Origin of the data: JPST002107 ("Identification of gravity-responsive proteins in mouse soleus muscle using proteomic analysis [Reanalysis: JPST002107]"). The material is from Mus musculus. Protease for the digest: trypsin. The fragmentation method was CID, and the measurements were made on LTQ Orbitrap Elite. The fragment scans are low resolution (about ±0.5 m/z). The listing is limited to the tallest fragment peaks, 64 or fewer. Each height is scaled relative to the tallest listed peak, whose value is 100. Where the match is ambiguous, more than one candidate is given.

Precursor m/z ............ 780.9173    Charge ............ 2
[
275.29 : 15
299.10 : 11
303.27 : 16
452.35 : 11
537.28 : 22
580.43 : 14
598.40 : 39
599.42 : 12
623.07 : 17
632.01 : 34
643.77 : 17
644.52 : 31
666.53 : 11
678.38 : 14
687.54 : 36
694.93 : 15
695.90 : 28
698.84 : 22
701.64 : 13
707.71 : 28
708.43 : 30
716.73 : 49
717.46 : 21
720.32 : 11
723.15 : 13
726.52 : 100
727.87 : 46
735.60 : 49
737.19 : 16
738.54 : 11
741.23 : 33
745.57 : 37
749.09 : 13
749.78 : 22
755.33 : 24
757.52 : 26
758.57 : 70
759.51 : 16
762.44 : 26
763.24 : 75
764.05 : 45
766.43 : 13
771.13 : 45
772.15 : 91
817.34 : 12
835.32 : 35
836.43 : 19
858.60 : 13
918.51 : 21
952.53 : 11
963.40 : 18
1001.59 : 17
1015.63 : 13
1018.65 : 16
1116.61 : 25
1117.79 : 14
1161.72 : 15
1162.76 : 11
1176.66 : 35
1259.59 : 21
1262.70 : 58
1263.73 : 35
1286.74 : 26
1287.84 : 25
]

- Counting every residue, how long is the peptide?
  12 residues long.

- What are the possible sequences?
  #1 (+57.02)-LQTC(+57.02)C(+57.02)DKPLLKK | very likely, 85%
#2 another sequence or form | long shot, 15%

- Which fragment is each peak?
  - 726.52: y6
- 772.15: precursor-H2O(2+)
- 1262.70: y10
- 598.40: y5
- 835.32: b6
- 1263.73: y10 isotope
- 632.01: y10(2+)
- 695.90: y11(2+)
- 1286.74: b10
- 1287.84: b10 isotope
- 836.43: b6 isotope
- 963.40: b7
- 1001.59: y8
- 275.29: y2
- 1161.72: y9
- 580.43: y5-H2O
- 599.42: y5 isotope
- 817.34: b6-H2O
- 720.32: b5
- 1162.76: y9 isotope
- 299.10: b2

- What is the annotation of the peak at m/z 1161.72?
  The annotation at m/z 1161.72 is y9, which stands for the last 9 residues (CCDKPLLKK), charge 1+.

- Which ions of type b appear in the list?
  b2, b5, b6, b7 and b10.

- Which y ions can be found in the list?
  y2, y5, y6, y8, y9, y10 and y11.